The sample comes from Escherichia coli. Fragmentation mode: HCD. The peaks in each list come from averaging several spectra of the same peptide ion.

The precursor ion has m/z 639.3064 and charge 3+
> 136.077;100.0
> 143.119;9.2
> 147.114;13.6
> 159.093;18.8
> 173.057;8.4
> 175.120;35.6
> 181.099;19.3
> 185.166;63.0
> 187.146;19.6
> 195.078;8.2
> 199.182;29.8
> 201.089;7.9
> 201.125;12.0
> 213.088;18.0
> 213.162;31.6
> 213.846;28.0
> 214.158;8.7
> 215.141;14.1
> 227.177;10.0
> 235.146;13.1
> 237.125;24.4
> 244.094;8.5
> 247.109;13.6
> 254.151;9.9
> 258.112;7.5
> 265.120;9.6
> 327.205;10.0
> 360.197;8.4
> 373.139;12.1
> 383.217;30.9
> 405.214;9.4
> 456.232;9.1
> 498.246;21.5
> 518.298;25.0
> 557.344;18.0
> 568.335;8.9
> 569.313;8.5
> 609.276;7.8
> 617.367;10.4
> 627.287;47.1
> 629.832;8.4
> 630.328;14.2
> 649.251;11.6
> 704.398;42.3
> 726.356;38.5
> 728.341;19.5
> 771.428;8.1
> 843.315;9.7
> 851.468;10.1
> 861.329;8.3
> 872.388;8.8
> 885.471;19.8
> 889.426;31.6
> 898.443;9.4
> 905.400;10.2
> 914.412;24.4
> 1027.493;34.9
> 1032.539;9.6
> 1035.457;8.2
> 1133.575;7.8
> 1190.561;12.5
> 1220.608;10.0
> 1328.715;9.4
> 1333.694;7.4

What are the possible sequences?
1. [Carbamyl]-GDQIRDWLYVEDHAR - 99%

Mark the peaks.
m/z 136.077: immonium Y
m/z 159.093: immonium W
m/z 175.120: y1
m/z 383.217: y3
m/z 498.246: y4
m/z 609.276: y5-H2O
m/z 627.287: y5
m/z 726.356: y6
m/z 728.341: b6
m/z 872.388: y7-NH3
m/z 889.426: y7
m/z 914.412: b7
m/z 1027.493: b8
m/z 1190.561: b9

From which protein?
dTDP-glucose 4,6-dehydratase 1 (rfbB, P37759), residues 227 to 241.

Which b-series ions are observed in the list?
b6, b7, b8 and b9.

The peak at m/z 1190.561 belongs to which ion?
The ion b9 gives the peak at m/z 1190.561; it corresponds to the first 9 residues (GDQIRDWLY), charge 1+.

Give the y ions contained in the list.
y1, y3, y4, y5, y6 and y7.